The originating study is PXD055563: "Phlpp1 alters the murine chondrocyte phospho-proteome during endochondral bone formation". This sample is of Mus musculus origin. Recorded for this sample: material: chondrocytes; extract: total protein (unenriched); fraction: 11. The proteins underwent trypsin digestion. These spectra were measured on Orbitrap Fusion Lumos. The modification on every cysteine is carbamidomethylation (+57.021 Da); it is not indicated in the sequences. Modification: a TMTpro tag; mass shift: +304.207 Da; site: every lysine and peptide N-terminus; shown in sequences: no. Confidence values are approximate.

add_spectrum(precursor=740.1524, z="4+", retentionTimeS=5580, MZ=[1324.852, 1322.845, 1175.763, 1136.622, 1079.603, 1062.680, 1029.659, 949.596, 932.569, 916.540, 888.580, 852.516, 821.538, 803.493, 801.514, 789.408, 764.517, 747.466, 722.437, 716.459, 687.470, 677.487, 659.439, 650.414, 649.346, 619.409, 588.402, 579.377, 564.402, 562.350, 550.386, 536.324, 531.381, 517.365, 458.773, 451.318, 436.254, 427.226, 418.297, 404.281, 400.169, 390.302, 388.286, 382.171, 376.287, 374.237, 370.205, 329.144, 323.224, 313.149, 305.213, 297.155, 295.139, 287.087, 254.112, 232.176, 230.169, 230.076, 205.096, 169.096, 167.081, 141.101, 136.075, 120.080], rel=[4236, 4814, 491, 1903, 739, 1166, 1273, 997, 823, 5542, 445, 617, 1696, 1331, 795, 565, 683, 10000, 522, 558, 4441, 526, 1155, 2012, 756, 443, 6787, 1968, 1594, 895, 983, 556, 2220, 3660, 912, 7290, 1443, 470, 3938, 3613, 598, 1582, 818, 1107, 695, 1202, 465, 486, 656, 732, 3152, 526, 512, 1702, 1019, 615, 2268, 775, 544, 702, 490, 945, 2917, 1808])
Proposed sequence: VIAVNDYGFGTPSSPSQSVPAQK
Probability: 0.99
Other possibilities: n/a
Theoretical neutral mass: 2956.5791 Da; Explained intensity: 59%; Precursor neutral mass: 2956.580 Da
Fragment matches: immonium F (120.080), immonium Y (136.075), int PA-CO (141.101), int PA (169.096), int GF (205.096), int ND (230.076), int PSQ-H2O (295.139), int PAQ (297.155), whole tag (305.213), int PSQ (313.149), int VND (329.144), y4++ (374.237), a1 (376.287), b1 (404.281), y1 (451.318), y6-NH3++ (458.773), b2 (517.365), y2-NH3 (562.350), y2 (579.377), b3 (588.402), y3 (650.414), b4 (687.470), y4 (747.466), b5 (801.514), b6 (916.540), b7 (1079.603), b8 (1136.622)